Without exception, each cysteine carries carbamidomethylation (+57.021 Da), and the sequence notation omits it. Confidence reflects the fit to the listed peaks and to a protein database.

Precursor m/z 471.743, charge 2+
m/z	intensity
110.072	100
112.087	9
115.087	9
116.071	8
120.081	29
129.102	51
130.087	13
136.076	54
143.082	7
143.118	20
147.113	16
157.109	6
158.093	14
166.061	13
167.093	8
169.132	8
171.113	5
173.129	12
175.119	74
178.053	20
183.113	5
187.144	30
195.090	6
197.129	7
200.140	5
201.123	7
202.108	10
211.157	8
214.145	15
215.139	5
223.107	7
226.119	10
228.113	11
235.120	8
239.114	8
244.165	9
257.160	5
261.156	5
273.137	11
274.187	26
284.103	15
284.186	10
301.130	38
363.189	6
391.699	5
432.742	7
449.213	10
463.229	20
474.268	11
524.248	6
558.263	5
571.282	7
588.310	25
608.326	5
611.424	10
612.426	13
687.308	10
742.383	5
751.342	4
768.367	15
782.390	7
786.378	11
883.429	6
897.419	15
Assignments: y(1) +R = 175.119; y(4) +FSD = 524.248; y(5) +Y = 687.308; y(6) +V = 786.378; b(6) = 768.367; y(1)-H2O = 157.109; y(1)-NH3 = 158.093; b(6)-NH3 = 751.342; p-NH3^2 = 463.229; imm R-NH3 = 112.087; imm F = 120.081; imm Y = 136.076
Putative IDs:
1. RVYFSDR: firm, 99%
Theoretical neutral mass: 941.4719 Da; Bonds covered: 4 of 6; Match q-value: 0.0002; Measured neutral mass: 941.471 Da

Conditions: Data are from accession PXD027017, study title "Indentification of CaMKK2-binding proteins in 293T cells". Organism of origin: Homo sapiens. Recorded for this sample: strain: HEK293T; material: cells; genotype: Flag empty vector; treatment: pull-down control (Flag empty vector); extract: anti-Flag immunoprecipitate. enzyme=trypsin. Measured on Q Exactive (HCD).